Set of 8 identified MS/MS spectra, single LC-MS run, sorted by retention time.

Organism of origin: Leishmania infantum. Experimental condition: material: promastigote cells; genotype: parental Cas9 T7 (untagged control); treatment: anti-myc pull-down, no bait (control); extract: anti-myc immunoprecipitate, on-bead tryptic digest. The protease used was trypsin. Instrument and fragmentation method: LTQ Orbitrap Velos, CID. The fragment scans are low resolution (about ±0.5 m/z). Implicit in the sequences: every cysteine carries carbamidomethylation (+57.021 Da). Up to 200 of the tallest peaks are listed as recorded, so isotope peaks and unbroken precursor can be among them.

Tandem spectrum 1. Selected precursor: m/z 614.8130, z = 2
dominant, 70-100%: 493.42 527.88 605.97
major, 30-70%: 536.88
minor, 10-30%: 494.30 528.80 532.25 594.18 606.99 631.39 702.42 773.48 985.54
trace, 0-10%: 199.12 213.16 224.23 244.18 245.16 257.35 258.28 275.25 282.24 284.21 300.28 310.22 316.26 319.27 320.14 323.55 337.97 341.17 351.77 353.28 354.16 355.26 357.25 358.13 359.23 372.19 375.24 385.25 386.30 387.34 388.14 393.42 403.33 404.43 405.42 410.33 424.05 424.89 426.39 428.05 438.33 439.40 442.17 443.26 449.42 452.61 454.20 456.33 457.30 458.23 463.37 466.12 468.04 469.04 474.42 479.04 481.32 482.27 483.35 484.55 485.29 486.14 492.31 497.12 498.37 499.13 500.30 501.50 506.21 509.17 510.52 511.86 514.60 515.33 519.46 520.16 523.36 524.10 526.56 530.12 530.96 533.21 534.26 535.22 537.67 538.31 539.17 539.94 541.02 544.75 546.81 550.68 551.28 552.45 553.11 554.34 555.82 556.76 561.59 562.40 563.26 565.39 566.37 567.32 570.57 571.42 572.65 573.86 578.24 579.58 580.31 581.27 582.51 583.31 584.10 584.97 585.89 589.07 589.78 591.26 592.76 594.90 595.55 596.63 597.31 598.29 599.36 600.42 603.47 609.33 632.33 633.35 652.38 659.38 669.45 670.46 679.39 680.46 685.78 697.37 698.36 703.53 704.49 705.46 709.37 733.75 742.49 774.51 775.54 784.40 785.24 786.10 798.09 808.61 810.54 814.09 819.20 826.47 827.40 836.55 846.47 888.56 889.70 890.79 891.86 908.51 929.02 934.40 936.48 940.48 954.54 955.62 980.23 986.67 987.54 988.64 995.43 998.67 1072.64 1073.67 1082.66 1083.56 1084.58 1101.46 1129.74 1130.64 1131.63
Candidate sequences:
- VGSPDAAVEQQK | firm
Assigned peaks: 605.97: prec-18^2, 493.42: y9^2, 527.88: y10-18^2, 536.88: y10^2, 532.25: y4, 631.39: y5, 985.54: y9, 702.42: y6, 773.48: y7, 598.29: b7, 697.37: b8, 580.31: b7-18, 679.39: b8-18, 703.53: y6 iso1, 986.67: y9 iso1, 565.39: y11^2, 774.51: y7 iso1, 632.33: y5 iso1, 826.47: b9, 403.33: y3, 533.21: y4 iso1, 386.30: y3-17, 244.18: b3, 698.36: b8 iso1, 1082.66: b11, 456.33: b5, 888.56: y8, 680.46: b8-18 iso1, 275.25: y2, 599.36: b7 iso1, 954.54: b10, 889.70: y8 iso1, 581.27: b7-18 iso1, 827.40: b9 iso1

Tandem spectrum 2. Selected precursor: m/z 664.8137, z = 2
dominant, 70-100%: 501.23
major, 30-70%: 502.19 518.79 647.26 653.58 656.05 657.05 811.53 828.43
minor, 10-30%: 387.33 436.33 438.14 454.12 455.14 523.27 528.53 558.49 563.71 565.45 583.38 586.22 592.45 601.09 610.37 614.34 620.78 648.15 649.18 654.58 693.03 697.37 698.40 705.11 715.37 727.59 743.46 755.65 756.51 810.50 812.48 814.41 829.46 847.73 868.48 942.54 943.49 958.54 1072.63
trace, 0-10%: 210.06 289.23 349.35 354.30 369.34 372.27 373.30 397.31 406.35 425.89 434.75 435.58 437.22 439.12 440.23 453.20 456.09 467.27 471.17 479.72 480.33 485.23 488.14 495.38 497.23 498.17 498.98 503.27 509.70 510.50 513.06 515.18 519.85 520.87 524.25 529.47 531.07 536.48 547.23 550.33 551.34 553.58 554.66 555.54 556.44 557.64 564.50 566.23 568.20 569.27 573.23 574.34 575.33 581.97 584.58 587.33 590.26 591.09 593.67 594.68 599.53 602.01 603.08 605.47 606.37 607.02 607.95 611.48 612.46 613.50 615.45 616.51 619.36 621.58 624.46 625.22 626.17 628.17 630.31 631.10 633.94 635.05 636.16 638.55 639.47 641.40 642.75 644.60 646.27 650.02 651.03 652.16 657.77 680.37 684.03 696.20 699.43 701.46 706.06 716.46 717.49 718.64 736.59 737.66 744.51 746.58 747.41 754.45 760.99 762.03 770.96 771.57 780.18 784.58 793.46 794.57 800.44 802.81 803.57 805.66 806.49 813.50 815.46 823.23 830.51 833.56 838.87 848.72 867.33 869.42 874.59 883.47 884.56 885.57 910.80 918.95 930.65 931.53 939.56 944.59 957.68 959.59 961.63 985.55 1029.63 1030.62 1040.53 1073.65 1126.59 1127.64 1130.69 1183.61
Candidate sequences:
- GGNASGAAEIPDNR | firm
Assigned peaks: 501.23: y4, 828.43: b10, 656.05: prec-18^2, 502.19: y4 iso1, 829.46: b10 iso1, 942.54: y9, 614.34: y5, 586.22: b8, 697.37: b9-18, 814.41: y7, 743.46: y6, 943.49: y9 iso1, 715.37: b9, 1029.63: y10, 615.45: y5 iso1, 569.27: b8-17, 815.46: y7 iso1, 498.17: b7-17, 1040.53: b12, 744.51: y6 iso1, 289.23: y2, 497.23: b7-18, 716.46: b9 iso1, 1030.62: y10 iso1, 587.33: b8 iso1, 498.98: b7-17 iso1

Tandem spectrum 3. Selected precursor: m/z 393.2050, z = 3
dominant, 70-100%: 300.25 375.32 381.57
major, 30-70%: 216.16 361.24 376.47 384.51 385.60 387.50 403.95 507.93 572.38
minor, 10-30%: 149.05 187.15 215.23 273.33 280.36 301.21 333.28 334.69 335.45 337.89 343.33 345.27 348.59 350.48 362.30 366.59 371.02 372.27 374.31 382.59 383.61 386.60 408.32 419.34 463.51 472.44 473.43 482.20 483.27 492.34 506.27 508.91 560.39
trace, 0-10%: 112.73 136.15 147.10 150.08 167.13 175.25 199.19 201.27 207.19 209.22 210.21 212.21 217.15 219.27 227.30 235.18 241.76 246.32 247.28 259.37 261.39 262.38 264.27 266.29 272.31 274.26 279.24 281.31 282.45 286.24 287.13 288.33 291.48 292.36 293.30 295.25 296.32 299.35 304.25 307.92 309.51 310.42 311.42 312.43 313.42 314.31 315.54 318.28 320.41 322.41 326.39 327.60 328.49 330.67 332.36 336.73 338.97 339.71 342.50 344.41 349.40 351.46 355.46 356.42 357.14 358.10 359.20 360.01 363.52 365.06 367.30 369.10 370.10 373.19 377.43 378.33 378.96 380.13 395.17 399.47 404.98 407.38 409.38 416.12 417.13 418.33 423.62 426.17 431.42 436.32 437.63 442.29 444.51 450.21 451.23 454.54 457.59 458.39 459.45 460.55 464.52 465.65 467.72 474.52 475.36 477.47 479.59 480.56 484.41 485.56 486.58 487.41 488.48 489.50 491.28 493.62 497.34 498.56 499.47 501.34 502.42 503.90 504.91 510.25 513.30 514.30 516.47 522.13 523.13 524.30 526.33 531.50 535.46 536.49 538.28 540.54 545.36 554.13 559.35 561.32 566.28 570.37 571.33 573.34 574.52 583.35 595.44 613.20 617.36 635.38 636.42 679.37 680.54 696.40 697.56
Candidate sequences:
- YAHPNLTAYK | good
Assigned peaks: 381.57: y3, 403.95: y7^2, 507.93: y9^2, 387.50: prec-18^3, 372.27: b3, 482.20: y4, 472.44: y8^2, 382.59: y3 iso1, 483.27: y4 iso1, 373.19: b3 iso1, 136.15: imm(Y)

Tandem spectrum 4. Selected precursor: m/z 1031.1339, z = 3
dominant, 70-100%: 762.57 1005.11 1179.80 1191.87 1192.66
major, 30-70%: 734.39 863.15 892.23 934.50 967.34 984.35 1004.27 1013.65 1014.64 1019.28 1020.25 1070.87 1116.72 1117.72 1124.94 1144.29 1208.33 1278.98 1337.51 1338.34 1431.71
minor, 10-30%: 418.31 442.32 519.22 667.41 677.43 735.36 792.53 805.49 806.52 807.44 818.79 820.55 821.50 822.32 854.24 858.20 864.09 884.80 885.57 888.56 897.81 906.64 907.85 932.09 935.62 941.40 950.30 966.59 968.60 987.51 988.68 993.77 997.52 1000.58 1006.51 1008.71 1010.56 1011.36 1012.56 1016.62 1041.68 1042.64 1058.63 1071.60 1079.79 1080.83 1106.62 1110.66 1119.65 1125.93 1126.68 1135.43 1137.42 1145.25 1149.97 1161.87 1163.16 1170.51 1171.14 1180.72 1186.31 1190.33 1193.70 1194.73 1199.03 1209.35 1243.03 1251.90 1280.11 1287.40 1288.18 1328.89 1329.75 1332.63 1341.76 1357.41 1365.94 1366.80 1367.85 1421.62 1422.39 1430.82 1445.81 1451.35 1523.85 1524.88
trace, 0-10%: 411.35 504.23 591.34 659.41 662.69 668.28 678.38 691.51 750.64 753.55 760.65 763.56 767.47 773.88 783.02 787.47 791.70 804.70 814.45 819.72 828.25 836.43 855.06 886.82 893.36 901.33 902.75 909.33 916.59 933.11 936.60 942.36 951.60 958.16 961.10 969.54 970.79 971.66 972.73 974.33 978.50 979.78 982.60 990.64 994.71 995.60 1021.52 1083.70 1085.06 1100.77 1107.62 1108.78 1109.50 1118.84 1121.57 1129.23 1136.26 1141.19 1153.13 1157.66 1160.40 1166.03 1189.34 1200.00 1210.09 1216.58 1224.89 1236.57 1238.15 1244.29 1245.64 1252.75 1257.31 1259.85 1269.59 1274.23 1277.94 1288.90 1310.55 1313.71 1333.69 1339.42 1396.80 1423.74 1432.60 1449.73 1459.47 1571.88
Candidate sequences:
- THGDGVEASPSEAAATTAASSSTAEAGSATGEGR | firm
Assigned peaks: 1179.80: b26^2, 892.23: y20^2, 1208.33: b27^2, 734.39: y8, 1144.29: b25^2, 1337.51: b30^2, 1070.87: y24^2, 863.15: b19^2, 934.50: y10, 906.64: b20^2, 1430.82: b32^2, 805.49: y9, 735.36: y8 iso1, 677.43: y7, 519.22: y5, 935.62: y10 iso1, 1106.62: y12, 1163.16: y26^2, 418.31: y4, 1119.65: y25^2, 1107.62: y12 iso1, 951.60: b10, 767.47: b8

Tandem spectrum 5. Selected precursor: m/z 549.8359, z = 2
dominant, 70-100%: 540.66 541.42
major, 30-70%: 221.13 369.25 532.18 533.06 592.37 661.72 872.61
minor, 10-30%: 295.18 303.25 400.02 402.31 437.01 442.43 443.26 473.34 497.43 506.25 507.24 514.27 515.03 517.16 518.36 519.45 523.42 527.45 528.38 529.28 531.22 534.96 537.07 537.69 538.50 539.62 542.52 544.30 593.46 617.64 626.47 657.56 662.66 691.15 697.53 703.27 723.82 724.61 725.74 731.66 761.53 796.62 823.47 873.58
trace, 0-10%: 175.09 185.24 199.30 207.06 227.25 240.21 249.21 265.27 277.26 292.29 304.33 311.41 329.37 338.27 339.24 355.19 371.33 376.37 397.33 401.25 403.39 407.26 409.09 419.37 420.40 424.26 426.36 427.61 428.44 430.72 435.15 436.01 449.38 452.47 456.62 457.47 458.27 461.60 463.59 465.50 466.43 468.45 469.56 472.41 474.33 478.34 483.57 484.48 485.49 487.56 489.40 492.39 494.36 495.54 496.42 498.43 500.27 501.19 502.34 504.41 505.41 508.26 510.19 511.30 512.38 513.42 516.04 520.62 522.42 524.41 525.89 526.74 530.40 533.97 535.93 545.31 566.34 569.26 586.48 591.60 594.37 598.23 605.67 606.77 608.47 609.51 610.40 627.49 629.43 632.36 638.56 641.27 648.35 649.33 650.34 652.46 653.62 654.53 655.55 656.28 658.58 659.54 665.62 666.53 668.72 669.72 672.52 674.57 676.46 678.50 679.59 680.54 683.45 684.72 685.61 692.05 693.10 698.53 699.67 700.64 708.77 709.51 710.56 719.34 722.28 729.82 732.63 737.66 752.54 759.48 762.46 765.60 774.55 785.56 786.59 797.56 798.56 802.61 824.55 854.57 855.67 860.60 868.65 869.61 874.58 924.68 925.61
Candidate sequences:
- LLSQLAAVQR | firm
Assigned peaks: 540.66: prec-18^2, 872.61: y8, 544.30: y5, 473.34: y4, 873.58: y8 iso1, 437.01: y8^2, 303.25: y2, 626.47: b6, 402.31: y3, 657.56: y6, 697.53: b7, 442.43: b4, 796.62: b8, 474.33: y4 iso1, 227.25: b2, 199.30: a2, 924.68: b9, 658.58: y6 iso1, 785.56: y7, 545.31: y5 iso1, 797.56: b8 iso1, 627.49: b6 iso1, 175.09: y1, 786.59: y7 iso1, 403.39: y3 iso1, 698.53: b7 iso1

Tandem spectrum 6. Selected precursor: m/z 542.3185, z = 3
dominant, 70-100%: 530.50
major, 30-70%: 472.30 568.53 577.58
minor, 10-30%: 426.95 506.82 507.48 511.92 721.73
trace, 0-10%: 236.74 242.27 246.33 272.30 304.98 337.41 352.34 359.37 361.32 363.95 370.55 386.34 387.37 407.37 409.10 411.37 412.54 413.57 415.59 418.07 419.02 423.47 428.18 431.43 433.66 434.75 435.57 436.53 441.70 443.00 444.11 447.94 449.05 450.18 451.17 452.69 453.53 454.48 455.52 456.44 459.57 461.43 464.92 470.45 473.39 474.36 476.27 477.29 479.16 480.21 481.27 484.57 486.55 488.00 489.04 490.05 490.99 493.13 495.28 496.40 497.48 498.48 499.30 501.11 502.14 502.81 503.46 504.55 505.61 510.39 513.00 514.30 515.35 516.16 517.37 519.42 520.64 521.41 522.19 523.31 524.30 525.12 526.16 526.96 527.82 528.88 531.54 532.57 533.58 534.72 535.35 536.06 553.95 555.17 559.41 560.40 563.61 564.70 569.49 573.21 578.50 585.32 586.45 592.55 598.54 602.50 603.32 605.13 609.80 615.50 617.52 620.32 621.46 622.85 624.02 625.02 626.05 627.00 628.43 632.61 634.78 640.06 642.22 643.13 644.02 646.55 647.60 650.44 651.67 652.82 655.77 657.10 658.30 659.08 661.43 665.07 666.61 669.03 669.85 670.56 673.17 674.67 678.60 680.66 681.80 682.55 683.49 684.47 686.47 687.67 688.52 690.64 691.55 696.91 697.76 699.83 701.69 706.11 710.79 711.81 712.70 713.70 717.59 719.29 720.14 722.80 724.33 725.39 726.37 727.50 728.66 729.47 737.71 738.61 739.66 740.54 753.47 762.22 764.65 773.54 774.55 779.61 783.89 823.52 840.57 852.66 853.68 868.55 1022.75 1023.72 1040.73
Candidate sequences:
- RLPTGTLLSTIPEAR | good
Assigned peaks: 568.53: b11-18^2, 472.30: y4, 577.58: b11^2, 507.48: b5-18, 511.92: b10-18^2, 426.95: b8^2, 473.39: y4 iso1, 470.45: b9^2, 585.32: y5, 773.54: y7, 686.47: y6, 739.66: b7, 626.05: b12^2, 687.67: y6 iso1, 774.55: y7 iso1, 740.54: b7 iso1, 586.45: y5 iso1

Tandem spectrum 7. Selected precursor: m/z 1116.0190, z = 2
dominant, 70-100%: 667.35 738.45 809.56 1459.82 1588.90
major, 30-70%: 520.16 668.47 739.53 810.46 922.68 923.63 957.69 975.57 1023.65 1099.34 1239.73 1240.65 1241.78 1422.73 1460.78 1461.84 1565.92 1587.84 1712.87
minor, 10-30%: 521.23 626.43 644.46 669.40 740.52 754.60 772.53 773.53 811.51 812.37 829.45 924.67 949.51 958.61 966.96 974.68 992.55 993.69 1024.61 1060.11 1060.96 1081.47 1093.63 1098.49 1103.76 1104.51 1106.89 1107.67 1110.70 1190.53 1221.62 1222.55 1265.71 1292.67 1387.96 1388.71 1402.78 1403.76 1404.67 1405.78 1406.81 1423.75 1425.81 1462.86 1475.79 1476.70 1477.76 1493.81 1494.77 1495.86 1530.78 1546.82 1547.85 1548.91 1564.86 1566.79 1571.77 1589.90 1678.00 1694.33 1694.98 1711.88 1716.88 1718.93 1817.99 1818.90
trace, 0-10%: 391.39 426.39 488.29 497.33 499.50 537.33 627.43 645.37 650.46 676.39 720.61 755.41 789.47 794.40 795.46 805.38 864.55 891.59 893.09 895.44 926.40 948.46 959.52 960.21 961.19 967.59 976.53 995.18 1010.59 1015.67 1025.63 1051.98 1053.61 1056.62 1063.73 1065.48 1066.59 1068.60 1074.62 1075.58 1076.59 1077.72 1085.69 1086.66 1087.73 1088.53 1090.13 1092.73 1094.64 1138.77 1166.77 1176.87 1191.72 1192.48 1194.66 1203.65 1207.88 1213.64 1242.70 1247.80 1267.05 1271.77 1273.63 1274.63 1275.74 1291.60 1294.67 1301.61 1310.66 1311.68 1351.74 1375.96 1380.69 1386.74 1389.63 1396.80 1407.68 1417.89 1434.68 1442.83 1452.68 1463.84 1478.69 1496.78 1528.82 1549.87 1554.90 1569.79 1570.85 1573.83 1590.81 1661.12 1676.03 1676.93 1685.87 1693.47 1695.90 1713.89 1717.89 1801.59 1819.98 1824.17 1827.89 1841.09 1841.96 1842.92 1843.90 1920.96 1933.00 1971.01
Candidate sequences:
- LWNTEQGYESTLAAFEESR | firm
Assigned peaks: 738.45: y6, 809.56: y7, 667.35: y5, 1459.82: y13, 1460.78: y13 iso1, 1587.84: y14, 739.53: y6 iso1, 810.46: y7 iso1, 1239.73: y11, 668.47: y5 iso1, 922.68: y8, 520.16: y4, 1422.73: b12, 975.57: b8-17, 1023.65: y9, 1712.87: b15 iso1, 1423.75: b12 iso1, 1564.86: b14, 1817.99: y16, 1711.88: b15, 1475.79: b13-18, 1104.51: b9-17, 1476.70: b13-18 iso1, 1546.82: b14-18, 1405.78: b12-17, 1402.78: y12, 521.23: y4 iso1, 1493.81: b13, 1024.61: y9 iso1, 1716.88: y15, 626.43: b5-18, 644.46: b5, 1110.70: y10, 1190.53: b10-18, 772.53: b6, 992.55: b8, 1818.90: y16 iso1, 1093.63: y10-17 or a9, 829.45: b7, 1292.67: b11-17, 1717.89: y15 iso1, 1570.85: y14-17, 976.53: b8-17 iso1, 1291.60: b11-18, 1442.83: y13-17, 645.37: b5 iso1, 1092.73: y10-18, 497.33: b4-18, 1841.09: b16, 1569.79: y14-18, 391.39: y3, 650.46: y5-17

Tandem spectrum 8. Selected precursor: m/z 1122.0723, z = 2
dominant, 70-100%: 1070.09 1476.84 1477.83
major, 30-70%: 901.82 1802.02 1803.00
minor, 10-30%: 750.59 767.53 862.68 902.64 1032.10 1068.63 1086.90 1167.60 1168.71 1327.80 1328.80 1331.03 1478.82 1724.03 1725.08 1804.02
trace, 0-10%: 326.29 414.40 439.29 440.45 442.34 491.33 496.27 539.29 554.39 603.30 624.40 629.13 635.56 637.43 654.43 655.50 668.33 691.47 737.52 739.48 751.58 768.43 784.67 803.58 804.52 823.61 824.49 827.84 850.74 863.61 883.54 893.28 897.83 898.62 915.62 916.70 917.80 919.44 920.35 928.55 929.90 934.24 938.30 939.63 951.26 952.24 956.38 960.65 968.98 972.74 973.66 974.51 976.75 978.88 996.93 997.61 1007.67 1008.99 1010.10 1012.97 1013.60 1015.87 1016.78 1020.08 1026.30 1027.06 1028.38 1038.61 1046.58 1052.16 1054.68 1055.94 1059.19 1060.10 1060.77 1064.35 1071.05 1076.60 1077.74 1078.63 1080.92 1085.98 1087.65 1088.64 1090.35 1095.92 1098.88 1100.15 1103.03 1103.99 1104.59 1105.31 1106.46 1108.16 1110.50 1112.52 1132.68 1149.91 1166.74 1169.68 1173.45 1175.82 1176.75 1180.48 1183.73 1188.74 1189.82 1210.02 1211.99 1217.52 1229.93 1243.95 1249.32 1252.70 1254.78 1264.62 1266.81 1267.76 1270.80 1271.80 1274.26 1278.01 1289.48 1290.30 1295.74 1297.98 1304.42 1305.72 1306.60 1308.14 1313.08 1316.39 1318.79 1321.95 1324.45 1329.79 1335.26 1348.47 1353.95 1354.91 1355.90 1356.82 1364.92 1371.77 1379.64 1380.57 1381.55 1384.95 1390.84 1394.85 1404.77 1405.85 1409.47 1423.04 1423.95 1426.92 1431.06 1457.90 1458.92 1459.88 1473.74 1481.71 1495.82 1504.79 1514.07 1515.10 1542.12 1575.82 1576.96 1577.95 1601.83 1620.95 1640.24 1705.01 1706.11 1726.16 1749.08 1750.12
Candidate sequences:
- IDNVPEVPLVVEDSIQGYEK | good
Assigned peaks: 1477.83: y13 iso1, 1476.84: y13, 901.82: y16^2, 1802.02: y16, 1803.00: y16 iso1, 1167.60: y10, 767.53: b7, 1068.63: y9, 750.59: b7-17, 1168.71: y10 iso1, 739.48: a7, 768.43: b7 iso1, 1076.60: b10, 1077.74: b10 iso1, 439.29: y3, 751.58: b7-17 iso1, 442.34: b4, 1706.11: y15 iso1, 496.27: y4, 624.40: y5, 668.33: b6, 1705.01: y15, 960.65: b9-17, 1175.82: b11, 326.29: b3-17, 737.52: y6, 539.29: b5, 1176.75: b11 iso1